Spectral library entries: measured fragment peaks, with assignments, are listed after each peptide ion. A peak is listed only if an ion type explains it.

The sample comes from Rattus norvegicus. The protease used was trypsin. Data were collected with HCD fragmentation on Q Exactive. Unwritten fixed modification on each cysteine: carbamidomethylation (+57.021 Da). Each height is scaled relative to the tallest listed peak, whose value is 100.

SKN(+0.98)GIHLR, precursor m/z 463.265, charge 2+
158.093 5 y1-17
171.113 5 internal GI
175.119 51 y1
198.124 9 b2-18
199.108 5 b2-17
216.135 20 b2
288.206 5 y2
331.162 7 b3
425.260 12 y3
595.377 32 y5
693.365 11 y6-17
710.394 100 y6
Conf.: 0.98